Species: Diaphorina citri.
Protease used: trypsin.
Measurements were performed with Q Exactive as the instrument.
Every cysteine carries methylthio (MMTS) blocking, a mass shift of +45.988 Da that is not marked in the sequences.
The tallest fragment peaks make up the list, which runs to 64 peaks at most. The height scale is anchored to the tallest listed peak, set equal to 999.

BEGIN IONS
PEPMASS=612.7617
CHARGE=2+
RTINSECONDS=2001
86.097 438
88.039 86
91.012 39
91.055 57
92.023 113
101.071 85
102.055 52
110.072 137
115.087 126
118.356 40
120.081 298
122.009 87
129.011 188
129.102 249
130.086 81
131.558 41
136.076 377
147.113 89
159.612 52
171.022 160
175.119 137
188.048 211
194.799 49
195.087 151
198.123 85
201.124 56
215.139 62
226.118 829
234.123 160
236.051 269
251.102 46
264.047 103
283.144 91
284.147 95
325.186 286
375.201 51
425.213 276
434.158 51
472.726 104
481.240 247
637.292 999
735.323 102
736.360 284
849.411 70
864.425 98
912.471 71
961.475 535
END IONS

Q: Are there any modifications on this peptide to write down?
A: None to report.

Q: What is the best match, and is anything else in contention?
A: NCPQVPDYSR
Certainty: high

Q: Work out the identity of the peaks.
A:
mz,ion
637.292,y5
226.118,internal-PQ
961.475,y8
136.076,immonium Y
325.186,internal-PQV
736.360,y6
425.213,y3
236.051,a2
481.240,y8²⁺
175.119,y1
472.726,y8-NH3²⁺
264.047,b2
864.425,y7
88.039,immonium D
101.071,immonium Q
198.123,internal-PQ-CO
251.102,internal-YS

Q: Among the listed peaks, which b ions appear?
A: b2.

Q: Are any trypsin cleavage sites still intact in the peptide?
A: None present.

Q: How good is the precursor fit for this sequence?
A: The error is +2.1 ppm, given a calculated m/z of 612.7604.